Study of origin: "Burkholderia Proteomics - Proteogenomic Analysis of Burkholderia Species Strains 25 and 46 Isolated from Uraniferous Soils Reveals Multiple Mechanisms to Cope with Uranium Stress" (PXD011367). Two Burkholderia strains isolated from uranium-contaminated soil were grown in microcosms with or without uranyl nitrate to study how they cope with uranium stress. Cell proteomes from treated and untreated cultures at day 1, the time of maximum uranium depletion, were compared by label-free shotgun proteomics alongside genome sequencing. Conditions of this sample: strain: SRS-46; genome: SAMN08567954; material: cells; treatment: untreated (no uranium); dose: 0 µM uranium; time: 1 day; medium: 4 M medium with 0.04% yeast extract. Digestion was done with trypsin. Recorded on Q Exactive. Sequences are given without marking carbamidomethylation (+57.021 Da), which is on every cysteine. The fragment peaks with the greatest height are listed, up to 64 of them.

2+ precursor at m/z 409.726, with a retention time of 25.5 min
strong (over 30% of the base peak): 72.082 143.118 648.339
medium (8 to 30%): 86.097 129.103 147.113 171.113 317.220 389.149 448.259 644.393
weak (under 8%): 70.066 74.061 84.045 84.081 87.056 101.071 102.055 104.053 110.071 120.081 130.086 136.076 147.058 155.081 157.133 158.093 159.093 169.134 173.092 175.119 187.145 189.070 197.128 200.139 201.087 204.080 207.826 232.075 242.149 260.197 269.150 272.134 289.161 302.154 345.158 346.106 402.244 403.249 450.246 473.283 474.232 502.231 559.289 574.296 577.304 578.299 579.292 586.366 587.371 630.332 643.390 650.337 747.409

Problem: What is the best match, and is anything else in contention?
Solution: AVAEMGLK, probability 0.99

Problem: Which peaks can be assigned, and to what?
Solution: 72.082 is imm. V; 84.045 is imm. E-H2O; 84.081 is imm. K-NH3; 86.097 is imm. L/I; 102.055 is imm. E; 104.053 is imm. M; 129.103 is y1-H2O; 130.086 is y1-NH3; 143.118 is a2; 147.113 is y1; 171.113 is b2; 173.092 is internal AE-CO; 189.070 is internal MG; 201.087 is internal AE; 242.149 is b3; 260.197 is y2; 302.154 is internal MGL; 317.220 is y3; 389.149 is internal AEMG; 448.259 is y4; 502.231 is b5; 559.289 is y5-H2O; 577.304 is y5; 630.332 is y6-H2O; 648.339 is y6; 747.409 is y7

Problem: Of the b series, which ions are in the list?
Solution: b2, b3 and b5.

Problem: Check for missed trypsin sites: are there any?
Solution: None.